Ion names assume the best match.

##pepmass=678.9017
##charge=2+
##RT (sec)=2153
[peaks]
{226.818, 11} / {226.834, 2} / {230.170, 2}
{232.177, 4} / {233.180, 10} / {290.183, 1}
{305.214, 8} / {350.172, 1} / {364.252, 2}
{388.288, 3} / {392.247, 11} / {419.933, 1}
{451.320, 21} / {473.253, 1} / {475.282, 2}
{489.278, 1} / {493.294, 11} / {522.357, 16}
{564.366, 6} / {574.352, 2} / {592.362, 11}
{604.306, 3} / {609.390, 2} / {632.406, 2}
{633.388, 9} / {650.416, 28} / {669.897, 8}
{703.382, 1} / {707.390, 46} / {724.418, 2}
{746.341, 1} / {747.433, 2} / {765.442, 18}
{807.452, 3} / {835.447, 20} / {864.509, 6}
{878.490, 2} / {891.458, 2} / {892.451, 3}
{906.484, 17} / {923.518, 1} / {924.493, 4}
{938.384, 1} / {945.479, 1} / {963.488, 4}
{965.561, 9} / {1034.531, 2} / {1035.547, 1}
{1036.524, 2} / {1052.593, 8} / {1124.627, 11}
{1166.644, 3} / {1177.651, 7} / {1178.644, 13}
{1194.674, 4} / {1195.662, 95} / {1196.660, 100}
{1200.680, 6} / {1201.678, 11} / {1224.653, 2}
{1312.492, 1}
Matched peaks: 451.320 -> y1 | 522.357 -> y2 | 650.416 -> y3 | 765.442 -> y4 | 864.509 -> y5 | 965.561 -> y6 | 392.247 -> b1 | 493.294 -> b2 | 592.362 -> b3 | 707.390 -> b4 | 835.447 -> b5 | 906.484 -> b6 | 632.406 -> y3-H2O | 633.388 -> y3-NH3 | 747.433 -> y4-H2O | 475.282 -> b2-H2O | 574.352 -> b3-H2O | 364.252 -> a1 | 564.366 -> a3 | 807.452 -> a5 | 878.490 -> a6 | 669.897 -> prec-H2O++ | 305.214 -> whole tag
Top hit: (+304.21)-STVDQAK(+304.21) 99%
Formula: C46[13C]14H103N11[15N]4O19; Precursor mass error: -1.3 ppm; Share of listed intensity explained: 44%; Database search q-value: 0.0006; Protein: Uncharacterized protein (Bd0401, Q6MQQ9); Protein positions: 685-691; Taxon: Bdellovibrio bacteriovorus

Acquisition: Source species: Bdellovibrio bacteriovorus HD100. The sample: strain: HD100 and K-12 MG1655; material: cell pellet; genotype: wild type; medium: Ca/HEPES buffer. Protease: trypsin. Recorded on Orbitrap Fusion Lumos.